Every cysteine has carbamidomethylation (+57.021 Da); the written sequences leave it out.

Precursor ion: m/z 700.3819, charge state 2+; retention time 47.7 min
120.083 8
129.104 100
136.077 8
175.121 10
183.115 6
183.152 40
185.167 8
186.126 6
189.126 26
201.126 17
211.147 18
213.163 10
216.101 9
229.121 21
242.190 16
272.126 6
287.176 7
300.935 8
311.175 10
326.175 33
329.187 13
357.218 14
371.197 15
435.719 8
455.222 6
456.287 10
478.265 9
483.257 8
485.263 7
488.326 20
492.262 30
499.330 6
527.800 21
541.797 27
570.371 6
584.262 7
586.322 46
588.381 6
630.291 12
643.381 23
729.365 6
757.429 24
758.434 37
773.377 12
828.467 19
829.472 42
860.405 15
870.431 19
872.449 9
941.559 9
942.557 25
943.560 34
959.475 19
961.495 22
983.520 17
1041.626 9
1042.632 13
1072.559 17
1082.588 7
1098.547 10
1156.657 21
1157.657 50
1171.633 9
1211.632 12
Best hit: LDPIDEETGKIVA
Assignment confidence: confident
Elemental formula: C61H102N14O23 | Calculated mass: 1398.7242 Da | Share of listed intensity explained: 19% | Cleavages seen: 6 of 12 | Source protein: PTS trehalose transporter subunit IIBC (CKN69_02425, A0A2R8A4Q4) | Observed mass: 1398.749 Da | Order taken from the database: L1-D2, D5-E7, T8-K10, V12-A13
Ions assigned:
120.083 8 unknown
129.104 100 unknown
136.077 8 unknown
175.121 10 unknown
183.115 6 unknown
183.152 40 unknown
185.167 8 unknown
186.126 6 unknown
189.126 26 y2
201.126 17 a2
211.147 18 unknown
213.163 10 unknown
216.101 9 unknown
229.121 21 b2
242.190 16 unknown
272.126 6 unknown
287.176 7 unknown
300.935 8 unknown
311.175 10 unknown
326.175 33 b3
329.187 13 unknown
357.218 14 unknown
371.197 15 unknown
435.719 8 unknown
455.222 6 unknown
456.287 10 unknown
478.265 9 unknown
483.257 8 unknown
485.263 7 unknown
488.326 20 unknown
492.262 30 unknown
499.330 6 unknown
527.800 21 unknown
541.797 27 unknown
570.371 6 y6-H2O
584.262 7 unknown
586.322 46 y11++
588.381 6 y6
630.291 12 unknown
643.381 23 unknown
729.365 6 unknown
757.429 24 unknown
758.434 37 unknown
773.377 12 unknown
828.467 19 unknown
829.472 42 unknown
860.405 15 unknown
870.431 19 unknown
872.449 9 unknown
941.559 9 unknown
942.557 25 unknown
943.560 34 unknown
959.475 19 unknown
961.495 22 y9
983.520 17 unknown
1041.626 9 unknown
1042.632 13 unknown
1072.559 17 unknown
1082.588 7 unknown
1098.547 10 b10
1156.657 21 unknown
1157.657 50 unknown
1171.633 9 y11
1211.632 12 b11

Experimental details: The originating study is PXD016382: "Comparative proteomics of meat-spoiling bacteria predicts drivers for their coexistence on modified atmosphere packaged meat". Experimental condition: material: bacterial cells; medium: meat simulation medium; time: exponential growth phase. Protease for the digest: trypsin. Acquisition: HCD on Q Exactive HF-X.